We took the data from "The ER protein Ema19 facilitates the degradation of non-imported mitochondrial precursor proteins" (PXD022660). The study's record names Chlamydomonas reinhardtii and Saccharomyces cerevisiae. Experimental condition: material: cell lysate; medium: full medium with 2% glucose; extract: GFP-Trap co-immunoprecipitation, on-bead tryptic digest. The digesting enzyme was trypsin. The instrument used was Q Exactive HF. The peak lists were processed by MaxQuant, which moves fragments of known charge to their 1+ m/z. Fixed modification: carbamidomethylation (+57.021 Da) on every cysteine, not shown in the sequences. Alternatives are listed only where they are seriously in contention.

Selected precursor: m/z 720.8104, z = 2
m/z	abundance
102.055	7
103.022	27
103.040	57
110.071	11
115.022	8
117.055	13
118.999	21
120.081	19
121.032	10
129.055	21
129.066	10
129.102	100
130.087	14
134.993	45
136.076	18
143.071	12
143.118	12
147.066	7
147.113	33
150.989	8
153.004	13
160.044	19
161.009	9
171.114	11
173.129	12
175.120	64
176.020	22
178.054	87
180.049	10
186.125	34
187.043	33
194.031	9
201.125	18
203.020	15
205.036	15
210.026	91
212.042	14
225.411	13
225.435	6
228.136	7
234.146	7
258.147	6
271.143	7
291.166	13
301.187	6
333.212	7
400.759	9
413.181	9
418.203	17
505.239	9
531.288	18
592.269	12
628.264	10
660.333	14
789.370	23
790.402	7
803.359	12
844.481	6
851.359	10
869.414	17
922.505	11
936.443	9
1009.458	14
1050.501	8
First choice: M[Oxidation]ENNFEEINER
P(correct): 90%
Formula: C58H89N17O24S
Precursor mass error: +5.2 ppm
Bond coverage: 7 of 10
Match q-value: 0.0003
Protein match: ER-retained PMA1-suppressing protein 1 (EPS1, P40557)
Residues: 506-516
Organism: Saccharomyces cerevisiae
Measured neutral mass: 1439.606 Da
Residues the ladder does not order: M1-N3, N9-E10
Explained peaks:
mz,ion
102.06,Imm-E
120.08,Imm-F
175.12,y1
418.20,y3
531.29,y4
660.33,y5
789.37,y6
936.44,y7
1050.50,y8